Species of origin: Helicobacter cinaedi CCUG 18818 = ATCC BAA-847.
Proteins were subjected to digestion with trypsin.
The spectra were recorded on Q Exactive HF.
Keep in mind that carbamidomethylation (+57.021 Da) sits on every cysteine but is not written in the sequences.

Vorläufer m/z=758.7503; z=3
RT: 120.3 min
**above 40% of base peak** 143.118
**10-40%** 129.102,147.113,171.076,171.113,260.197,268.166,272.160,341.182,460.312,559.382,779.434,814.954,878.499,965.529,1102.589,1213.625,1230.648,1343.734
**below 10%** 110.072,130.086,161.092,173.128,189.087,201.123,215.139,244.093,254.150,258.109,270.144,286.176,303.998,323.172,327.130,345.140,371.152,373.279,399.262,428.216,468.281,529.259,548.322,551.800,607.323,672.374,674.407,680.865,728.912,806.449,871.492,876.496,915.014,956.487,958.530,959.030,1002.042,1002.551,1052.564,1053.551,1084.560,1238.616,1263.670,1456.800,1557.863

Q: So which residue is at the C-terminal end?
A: K, that is, lysine.

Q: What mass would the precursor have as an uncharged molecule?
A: The neutral mass is 2273.229 Da, from (m/z − 1.00728) × 3.

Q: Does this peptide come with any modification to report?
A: Negative.

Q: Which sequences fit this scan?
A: GITSSSIATLLQHSGFDVSILK
Estimated confidence: confident, 99%
Alternative assignments: -

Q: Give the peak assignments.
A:
- Imm-H, 110.07
- y1-H2O, 129.10
- y1-NH3, 130.09
- a2, 143.12
- y1, 147.11
- internal-TS-CO, 161.09
- internal-TS-H2O, 171.08
- b2, 171.11
- internal-SI-CO, 173.13
- internal-TS, 189.09
- internal-SI, 201.12
- internal-IT, 215.14
- b3-H2O, 254.15
- y2, 260.20
- internal-IAT-H2O, 268.17
- b3, 272.16
- internal-IAT, 286.18
- b4-H2O, 341.18
- y3, 373.28
- internal-IATL, 399.26
- b5-H2O, 428.22
- y4, 460.31
- y10++, 551.80
- y5, 559.38
- y12++, 672.37
- y6, 674.41
- y13++, 728.91
- y14++, 779.43
- y15++, 814.95
- y16++, 871.49
- y8, 878.50
- y17++, 915.01
- y18++, 958.53
- y18++ iso1, 959.03
- y9, 965.53
- y19++, 1002.04
- y19++ iso1, 1002.55
- y20++, 1052.56
- y10, 1102.59
- y11-NH3, 1213.63
- y11, 1230.65
- y12, 1343.73
- y14, 1557.86

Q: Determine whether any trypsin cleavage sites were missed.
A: None were missed.